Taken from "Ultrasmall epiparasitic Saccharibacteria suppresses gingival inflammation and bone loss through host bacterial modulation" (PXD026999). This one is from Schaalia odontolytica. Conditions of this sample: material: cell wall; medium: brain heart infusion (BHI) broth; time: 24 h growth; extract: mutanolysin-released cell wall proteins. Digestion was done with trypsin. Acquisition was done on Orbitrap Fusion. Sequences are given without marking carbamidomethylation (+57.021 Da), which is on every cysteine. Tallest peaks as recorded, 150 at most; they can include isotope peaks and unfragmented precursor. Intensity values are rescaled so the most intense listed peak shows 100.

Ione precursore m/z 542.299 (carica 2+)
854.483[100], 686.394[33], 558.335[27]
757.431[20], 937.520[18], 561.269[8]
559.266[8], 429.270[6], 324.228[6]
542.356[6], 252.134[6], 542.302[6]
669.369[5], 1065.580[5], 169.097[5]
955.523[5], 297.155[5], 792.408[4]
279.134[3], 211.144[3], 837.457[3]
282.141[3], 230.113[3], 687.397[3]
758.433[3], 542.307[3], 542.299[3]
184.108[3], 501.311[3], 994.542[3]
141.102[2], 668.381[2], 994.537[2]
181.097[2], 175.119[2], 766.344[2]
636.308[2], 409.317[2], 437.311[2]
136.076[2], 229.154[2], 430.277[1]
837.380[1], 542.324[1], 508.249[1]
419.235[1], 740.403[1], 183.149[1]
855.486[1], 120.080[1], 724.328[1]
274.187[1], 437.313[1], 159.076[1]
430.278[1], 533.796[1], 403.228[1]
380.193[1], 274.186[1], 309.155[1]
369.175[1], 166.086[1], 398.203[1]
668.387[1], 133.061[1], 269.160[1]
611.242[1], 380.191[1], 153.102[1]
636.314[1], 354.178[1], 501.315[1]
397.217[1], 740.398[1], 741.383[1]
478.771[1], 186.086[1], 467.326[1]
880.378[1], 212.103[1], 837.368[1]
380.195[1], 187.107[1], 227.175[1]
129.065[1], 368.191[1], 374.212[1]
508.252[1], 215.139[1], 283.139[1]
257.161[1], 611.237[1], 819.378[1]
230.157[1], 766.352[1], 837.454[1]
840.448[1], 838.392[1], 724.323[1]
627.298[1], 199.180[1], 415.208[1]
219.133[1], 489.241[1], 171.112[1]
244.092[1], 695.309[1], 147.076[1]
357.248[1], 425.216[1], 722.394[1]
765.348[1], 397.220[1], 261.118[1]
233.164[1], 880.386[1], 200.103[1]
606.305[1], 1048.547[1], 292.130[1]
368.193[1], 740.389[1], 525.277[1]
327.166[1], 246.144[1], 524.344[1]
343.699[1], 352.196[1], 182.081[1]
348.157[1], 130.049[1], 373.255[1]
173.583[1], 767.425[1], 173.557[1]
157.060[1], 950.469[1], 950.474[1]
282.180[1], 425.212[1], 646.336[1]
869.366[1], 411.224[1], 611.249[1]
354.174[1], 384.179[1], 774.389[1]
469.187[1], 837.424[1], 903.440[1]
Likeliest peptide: AGTPAQGAGVVR [confident]
Mods: none
Formula: C45H78N16O15
Calculated mass: 1082.5833 Da
Matched intensity: 67%
Backbone bonds with an ion: 9 of 11
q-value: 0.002
Order not fixed by the main ion series: A1-G2, A8-G9
Fragment ions:
m/z 175.119: y1
m/z 274.187: y2
m/z 373.255: y3
m/z 501.311: y5
m/z 558.335: y6
m/z 686.394: y7
m/z 343.699: y7^2
m/z 757.431: y8
m/z 854.483: y9
m/z 955.523: y10
m/z 129.065: b2
m/z 230.113: b3
m/z 327.166: b4
m/z 398.203: b5
m/z 257.161: y2-NH3
m/z 669.369: y7-NH3
m/z 740.403: y8-NH3
m/z 837.457: y9-NH3
m/z 419.235: y9-NH3^2
m/z 937.520: y10-H2O
m/z 994.542: y11-H2O
m/z 212.103: b3-H2O
m/z 309.155: b4-H2O
m/z 380.193: b5-H2O
m/z 508.249: b6-H2O
m/z 636.308: b8-H2O
m/z 542.299: precursor^2
m/z 141.102: int. PA-CO
m/z 159.076: int. GT
m/z 169.097: int. PA
m/z 186.086: int. QG
m/z 200.103: int. AQ
m/z 297.155: int. PAQ
m/z 354.178: int. PAQG
m/z 425.212: int. PAQGA
m/z 687.397: y7+i
m/z 758.433: y8+i
m/z 855.486: y9+i